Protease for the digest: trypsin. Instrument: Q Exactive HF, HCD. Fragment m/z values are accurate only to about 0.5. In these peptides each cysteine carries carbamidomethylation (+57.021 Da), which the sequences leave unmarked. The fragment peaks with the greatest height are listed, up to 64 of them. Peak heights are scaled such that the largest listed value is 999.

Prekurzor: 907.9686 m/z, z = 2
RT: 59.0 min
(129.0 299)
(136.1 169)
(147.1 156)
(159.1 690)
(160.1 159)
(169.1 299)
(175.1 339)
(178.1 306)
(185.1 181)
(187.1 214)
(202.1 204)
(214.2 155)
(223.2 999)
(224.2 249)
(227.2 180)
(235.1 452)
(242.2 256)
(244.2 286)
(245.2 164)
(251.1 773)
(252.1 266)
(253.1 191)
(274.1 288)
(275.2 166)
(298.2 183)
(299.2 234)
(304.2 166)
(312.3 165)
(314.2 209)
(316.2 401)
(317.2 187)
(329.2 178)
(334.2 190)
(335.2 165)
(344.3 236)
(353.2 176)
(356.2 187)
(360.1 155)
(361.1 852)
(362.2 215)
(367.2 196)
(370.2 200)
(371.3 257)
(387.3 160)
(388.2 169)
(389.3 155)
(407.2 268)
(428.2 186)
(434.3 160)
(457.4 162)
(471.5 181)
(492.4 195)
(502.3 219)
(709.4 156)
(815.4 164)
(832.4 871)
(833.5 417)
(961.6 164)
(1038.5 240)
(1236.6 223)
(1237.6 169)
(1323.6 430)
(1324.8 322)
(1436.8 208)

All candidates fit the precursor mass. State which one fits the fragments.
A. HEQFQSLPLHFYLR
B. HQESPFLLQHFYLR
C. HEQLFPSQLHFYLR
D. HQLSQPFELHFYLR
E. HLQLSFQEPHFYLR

HLQLSFQEPHFYLR, option E.

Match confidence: high
Assigned peaks: 223.2 [a2+], 832.4 [y6+], 251.1 [b2+], 1323.6 [y10+], 833.5 [y6+ iso1], 175.1 [y1+], 1324.8 [y10+ iso1], 1236.6 [y9+], 1436.8 [y11+], 492.4 [b4+ or b8++], 1237.6 [y9+ iso1], 136.1 [imm. Y], 815.4 [y6-NH3+], 961.6 [y7+], 709.4 [b6-NH3+]